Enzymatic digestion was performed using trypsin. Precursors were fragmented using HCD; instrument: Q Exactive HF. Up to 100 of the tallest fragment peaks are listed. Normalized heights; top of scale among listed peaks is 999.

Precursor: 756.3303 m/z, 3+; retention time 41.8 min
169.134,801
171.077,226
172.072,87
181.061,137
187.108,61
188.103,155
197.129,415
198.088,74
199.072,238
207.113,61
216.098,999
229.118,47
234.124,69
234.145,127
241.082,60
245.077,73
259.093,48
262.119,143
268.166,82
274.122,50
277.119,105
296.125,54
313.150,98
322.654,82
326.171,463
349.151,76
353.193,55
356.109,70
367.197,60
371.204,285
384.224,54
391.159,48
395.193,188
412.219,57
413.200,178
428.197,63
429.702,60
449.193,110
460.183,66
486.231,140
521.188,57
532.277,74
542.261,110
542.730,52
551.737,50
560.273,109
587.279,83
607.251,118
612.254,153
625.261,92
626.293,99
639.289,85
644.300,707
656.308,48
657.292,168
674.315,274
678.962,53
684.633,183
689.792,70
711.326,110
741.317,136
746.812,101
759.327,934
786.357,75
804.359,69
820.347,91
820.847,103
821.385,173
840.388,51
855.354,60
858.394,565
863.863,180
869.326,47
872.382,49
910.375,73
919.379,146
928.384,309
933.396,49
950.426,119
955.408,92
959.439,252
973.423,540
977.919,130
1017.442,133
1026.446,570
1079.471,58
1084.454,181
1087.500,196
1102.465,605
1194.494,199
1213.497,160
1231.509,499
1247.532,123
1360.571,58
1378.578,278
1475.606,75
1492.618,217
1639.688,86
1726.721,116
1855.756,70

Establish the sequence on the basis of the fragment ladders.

Precursor neutral mass is 2265.969 Da (m/z 756.3303, charge state 3+).

y ladder (C-terminus first), start = water + proton (19.018):
y2 234.145: +215.127 = a mass that would fit K + S
y3 371.204: +137.059 = H
y4 486.231: +115.027 = D
y5 587.279: +101.048 = T
y6 644.300: +57.021 = G
y7 759.327: +115.027 = D
y8 858.394: +99.067 = V
y9 973.423: +115.029 = D
y10 1102.465: +129.042 = E
y11 1231.509: +129.044 = E
y12 1378.578: +147.069 = F
y13 1492.618: +114.040 = N
y14 1639.688: +147.070 = F
y15 1726.721: +87.033 = S
y16 1855.756: +129.035 = E
Going from the last y ion to the whole peptide (MH+): 411.22 = unidentified residues

Starting from a proton (1.007), the b series reads from the N-terminus:
b2 216.098: +215.091 = a mass that would fit N + T, or Q + S
b3 313.150: +97.052 = P
b4 412.219: +99.069 = V

These steps get as far as (215.091 Da)PVESFNFEEDVDGTDH(215.127 Da), leaving the gaps open.

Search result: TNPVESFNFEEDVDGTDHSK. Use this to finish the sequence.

215.091: TN, 215.091 by calculation
215.127: SK, 215.127 by calculation
Calculated mass 2265.966 Da; observed 2265.969 Da.

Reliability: 0.99
Explained peaks: 169.134 int(PV-CO); 188.103 a2; 197.129 int(PV); 198.088 b2-H2O; 199.072 b2-NH3; 216.098 b2; 229.118 int(VE); 234.124 int(FN-CO); 234.145 y2; 241.082 int(EE-H2O); 245.077 int(ED); 259.093 int(EE); 262.119 int(FN); 277.119 int(FE); 296.125 b3-NH3; 313.150 b3; 322.654 y6^2+; 326.171 int(PVE); 349.151 int(SFN); 353.193 y3-H2O; 371.204 y3; 384.224 a4; 391.159 int(NFE); 395.193 b4-NH3; 412.219 b4; 413.200 int(PVES); 429.702 y8^2+; 486.231 y4; 521.188 int(FEED); 542.730 y10-H2O^2+; 551.737 y10^2+; 560.273 int(PVESF); 587.279 y5; 607.251 y11-H2O^2+; 626.293 y6-H2O; 644.300 y6; 674.315 int(PVESFN); 684.633 y18^3+; 689.792 y12^2+; 741.317 y7-H2O; 746.812 y13^2+; 759.327 y7; 820.347 y14^2+; 820.847 y14^2+ M+1; 840.388 y8-H2O; 855.354 y15-NH3^2+; 858.394 y8; 863.863 y15^2+; 872.382 b8-NH3; 919.379 y16-H2O^2+; 928.384 y16^2+; 955.408 y9-H2O; 973.423 y9; 977.919 y17^2+; 1026.446 y18^2+; 1084.454 y10-H2O; 1102.465 y10; 1213.497 y11-H2O; 1231.509 y11; 1360.571 y12-H2O; 1378.578 y12; 1492.618 y13; 1639.688 y14; 1726.721 y15; 1855.756 y16